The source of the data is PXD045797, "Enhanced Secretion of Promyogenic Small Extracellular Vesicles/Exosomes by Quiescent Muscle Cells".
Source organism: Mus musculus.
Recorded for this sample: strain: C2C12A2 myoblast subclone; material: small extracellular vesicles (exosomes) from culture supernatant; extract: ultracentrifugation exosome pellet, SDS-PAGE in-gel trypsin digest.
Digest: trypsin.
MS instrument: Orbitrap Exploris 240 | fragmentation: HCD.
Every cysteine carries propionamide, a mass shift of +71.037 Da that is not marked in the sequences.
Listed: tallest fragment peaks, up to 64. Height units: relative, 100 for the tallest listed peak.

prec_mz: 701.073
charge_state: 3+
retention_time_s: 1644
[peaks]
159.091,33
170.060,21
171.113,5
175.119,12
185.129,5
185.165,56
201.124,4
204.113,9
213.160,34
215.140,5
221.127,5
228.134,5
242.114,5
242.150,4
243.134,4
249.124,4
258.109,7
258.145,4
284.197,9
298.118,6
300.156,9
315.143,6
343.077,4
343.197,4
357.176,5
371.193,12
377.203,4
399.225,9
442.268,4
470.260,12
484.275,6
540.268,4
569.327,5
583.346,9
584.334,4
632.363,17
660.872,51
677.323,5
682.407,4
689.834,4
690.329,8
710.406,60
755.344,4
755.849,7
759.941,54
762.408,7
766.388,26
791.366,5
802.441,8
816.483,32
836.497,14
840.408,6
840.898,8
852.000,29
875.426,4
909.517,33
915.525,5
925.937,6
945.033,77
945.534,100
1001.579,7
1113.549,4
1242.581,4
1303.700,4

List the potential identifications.
VLADALVVGPSSRPPPGLSLR
Reliability: 99%
Could also be: none in contention

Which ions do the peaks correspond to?
ion	m/z
y19^2+i	945.53
y19^2	945.03
y14^2	710.41
a2	185.17
y15^2	759.94
y13^2	660.87
b2	213.16
y18^2	909.52
y16^2	816.48
y17^2	852.00
y12^2	632.36
y8	836.50
b5	470.26
internal LADA	371.19
y1	175.12
internal LAD	300.16
b4	399.23
b3	284.20
b6	583.35
y20^2	1001.58
internal ADA	258.11
internal GPS	242.11
internal LA	185.13
internal GL	171.11
a5	442.27
b7	682.41
y13-NH3	1303.70
internal LS	201.12
internal GLS	258.15

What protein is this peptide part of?
Prostaglandin F2 receptor negative regulator (Ptgfrn, Q9WV91), residues 140 to 160.

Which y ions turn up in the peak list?
y1, y8, y12, y13, y14, y15, y16, y17, y18, y19 and y20.

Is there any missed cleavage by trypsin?
No, none.